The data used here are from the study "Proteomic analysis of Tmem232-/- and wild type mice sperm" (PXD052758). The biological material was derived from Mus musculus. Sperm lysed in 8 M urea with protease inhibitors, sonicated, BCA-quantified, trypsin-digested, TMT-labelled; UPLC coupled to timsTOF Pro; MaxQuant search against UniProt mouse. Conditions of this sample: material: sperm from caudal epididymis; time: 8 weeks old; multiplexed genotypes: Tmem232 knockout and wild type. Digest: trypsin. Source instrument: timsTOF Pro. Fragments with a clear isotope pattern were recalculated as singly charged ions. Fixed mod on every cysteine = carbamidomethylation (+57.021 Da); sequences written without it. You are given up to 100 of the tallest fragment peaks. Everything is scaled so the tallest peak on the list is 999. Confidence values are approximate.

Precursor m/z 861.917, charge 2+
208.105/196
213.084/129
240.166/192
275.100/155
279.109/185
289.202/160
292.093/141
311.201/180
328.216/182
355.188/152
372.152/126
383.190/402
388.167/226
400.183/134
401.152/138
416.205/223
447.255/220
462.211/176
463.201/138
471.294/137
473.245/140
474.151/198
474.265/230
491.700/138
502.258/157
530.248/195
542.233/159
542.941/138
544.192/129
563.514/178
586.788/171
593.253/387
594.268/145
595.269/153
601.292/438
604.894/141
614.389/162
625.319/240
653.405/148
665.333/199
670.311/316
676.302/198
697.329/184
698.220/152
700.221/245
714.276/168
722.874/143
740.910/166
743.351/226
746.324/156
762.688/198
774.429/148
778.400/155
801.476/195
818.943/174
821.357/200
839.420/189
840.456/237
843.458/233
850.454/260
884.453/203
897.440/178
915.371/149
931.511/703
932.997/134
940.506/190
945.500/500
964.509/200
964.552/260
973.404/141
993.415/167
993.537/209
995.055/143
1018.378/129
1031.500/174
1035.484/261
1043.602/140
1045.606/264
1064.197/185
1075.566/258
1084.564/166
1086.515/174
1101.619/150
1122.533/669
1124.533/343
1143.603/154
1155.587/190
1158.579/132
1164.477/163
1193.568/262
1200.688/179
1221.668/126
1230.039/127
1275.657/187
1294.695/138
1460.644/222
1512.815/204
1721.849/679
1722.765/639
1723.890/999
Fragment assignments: y4 = 462.211, y5 = 593.253, y7 = 821.357, y9 = 1035.484, y10 = 1122.533, y11 = 1193.568, b3 = 383.190, b4 = 530.248, b5 = 601.292, b9 = 1031.500, b6-18 = 670.311, b8-18 = 884.453, a2 = 240.166, a3 = 355.188, a4 = 502.258
Proposed peptides:
1) (+26)-LQDFASTIEVMEEGK - probable, 90%
Calculated monoisotopic mass: 1721.8182 Da; From protein: Myosin-11 (Myh11, O08638); Location: 1380-1394; Protein's organism: Mus musculus